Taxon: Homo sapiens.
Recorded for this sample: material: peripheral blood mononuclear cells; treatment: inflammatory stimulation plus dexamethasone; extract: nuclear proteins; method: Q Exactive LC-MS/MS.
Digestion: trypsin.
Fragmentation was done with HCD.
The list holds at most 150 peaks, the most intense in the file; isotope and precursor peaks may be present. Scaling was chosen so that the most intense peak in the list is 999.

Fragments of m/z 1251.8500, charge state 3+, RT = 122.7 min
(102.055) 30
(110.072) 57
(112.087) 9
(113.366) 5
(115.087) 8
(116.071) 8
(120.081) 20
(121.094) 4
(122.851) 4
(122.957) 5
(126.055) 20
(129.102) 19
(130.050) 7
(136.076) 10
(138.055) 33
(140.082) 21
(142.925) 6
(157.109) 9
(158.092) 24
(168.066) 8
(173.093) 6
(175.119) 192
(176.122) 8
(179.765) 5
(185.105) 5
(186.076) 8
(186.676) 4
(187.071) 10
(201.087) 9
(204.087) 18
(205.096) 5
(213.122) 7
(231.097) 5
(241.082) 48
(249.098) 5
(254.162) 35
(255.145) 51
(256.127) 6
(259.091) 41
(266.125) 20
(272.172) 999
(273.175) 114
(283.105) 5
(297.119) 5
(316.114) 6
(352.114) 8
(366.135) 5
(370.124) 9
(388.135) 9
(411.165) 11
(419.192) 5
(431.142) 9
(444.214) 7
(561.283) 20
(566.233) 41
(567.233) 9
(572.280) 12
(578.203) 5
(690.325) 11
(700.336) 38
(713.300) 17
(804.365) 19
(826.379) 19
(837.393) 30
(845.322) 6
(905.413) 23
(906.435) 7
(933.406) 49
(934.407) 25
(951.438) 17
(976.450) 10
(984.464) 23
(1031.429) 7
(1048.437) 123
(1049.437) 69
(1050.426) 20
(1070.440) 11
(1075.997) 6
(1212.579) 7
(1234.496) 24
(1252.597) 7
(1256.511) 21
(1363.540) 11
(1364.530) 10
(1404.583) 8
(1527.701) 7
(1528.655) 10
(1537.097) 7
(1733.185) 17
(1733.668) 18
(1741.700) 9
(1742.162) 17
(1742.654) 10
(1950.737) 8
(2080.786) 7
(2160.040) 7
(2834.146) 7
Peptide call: SSVMRENEN(deam)GEEEEEEAEFGEEDLFHQQGDPR [probable]
PTMs: deamidation on N9
Explained intensity: 80%
Measured neutral mass: 3752.528 Da
Order not fixed by the main ion series: S1-R5, G10-E11, E13-A17, E18-E22, D23-L24, G29-D30
What each peak is:
mz,ion
175.119,y_1
272.172,y_2
444.214,y_4
572.280,y_5
700.336,y_6
837.393,y_7
984.464,y_8
1212.579,y_10
561.283,b_5
690.325,b_6
804.365,b_7
933.406,b_8
1048.437,b_9
1234.496,b_11
1363.540,b_12
1950.737,b_17
1741.700,b_30(2+)
157.109,y_1-H2O
158.092,y_1-NH3
254.162,y_2-H2O
255.145,y_2-NH3
256.127,b_3-H2O
1733.185,b_30-NH3(2+)
905.413,a_8
173.093,internal-EA-CO
187.071,internal-GE
201.087,internal-EA
205.096,internal-FG
231.097,internal-EE-CO
241.082,internal-EE-H2O
259.091,internal-EE
266.125,internal-HQ
316.114,internal-GEE
370.124,internal-EEE-H2O
388.135,internal-EEE
431.142,internal-EN(deam)GE
102.055,E immonium
110.072,H immonium
112.087,R-NH3 immonium
120.081,F immonium
176.122,y_1 M+1
273.175,y_2 M+1
934.407,b_8 M+1
1049.437,b_9 M+1